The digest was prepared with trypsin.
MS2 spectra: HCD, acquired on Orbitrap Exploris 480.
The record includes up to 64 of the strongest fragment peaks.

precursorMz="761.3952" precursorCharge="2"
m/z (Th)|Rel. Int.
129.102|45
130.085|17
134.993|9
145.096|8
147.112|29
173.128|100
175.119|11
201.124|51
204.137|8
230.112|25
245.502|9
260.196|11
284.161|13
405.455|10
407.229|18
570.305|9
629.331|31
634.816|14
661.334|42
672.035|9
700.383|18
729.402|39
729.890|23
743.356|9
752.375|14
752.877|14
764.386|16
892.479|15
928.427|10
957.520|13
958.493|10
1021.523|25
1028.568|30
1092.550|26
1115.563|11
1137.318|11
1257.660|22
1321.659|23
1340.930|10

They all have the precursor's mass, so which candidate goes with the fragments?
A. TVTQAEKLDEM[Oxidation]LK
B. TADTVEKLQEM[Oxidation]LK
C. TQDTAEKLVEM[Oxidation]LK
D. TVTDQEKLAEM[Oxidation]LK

Chosen: A (TVTQAEKLDEM[Oxidation]LK). Matched b and y ions stand at 11 for A, 4 for B, 5 for C and 7 for D.

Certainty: 0.99
Explained peaks:
147.112 → y1+
260.196 → y2+
407.229 → y3+
764.386 → y6+
892.479 → y7+
1021.523 → y8+
1092.550 → y9+
1321.659 → y11+
661.334 → y11++
201.124 → b2+
1115.563 → b10+
129.102 → y1-H2O+
130.085 → y1-NH3+
700.383 → y6-CH4SO+
957.520 → y8-CH4SO+
1257.660 → y11-CH4SO+
284.161 → b3-H2O+
173.128 → a2+
752.375 → precursor-H2O++
752.877 → precursor-NH3++
230.112 → TQ internal